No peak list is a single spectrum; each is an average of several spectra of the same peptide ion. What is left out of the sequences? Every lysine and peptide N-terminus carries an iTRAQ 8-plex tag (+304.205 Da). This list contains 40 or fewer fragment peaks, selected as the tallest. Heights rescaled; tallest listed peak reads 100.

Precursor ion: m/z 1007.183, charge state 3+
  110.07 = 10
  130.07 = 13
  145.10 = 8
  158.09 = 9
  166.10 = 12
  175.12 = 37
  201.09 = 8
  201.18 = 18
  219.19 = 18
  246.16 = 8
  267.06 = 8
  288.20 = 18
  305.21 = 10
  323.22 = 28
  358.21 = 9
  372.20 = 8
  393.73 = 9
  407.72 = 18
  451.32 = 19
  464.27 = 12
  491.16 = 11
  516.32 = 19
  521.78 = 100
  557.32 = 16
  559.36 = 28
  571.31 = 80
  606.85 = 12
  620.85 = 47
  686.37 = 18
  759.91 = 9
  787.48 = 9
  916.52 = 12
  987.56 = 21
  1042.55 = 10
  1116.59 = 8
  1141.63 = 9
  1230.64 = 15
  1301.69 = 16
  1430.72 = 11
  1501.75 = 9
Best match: VSDHALDVVMFAEANEAELDSILAR - 0.99
Molecular formula: C124[13C]7H211N34[15N]O44S | Bond coverage: 18 of 24 | Order not shown by the fragments: V1-H4, L19-D20, S21-L23
Peak identities:
110.07 immonium H
158.09 y1-NH3
175.12 y1
201.09 internal-AE
246.16 y2
305.21 tag ion
372.20 b4++
407.72 b5++
464.27 b6++
521.78 b7++
559.36 y5
571.31 b8++
620.85 b9++
686.37 b10++
759.91 b11++
787.48 y7
916.52 y8
987.56 y9
1042.55 b7
1116.59 y10
1141.63 b8
1230.64 y11
1301.69 y12
1430.72 y13
1501.75 y14

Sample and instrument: The biological source of the sample is Escherichia coli. MS/MS fragmentation: HCD.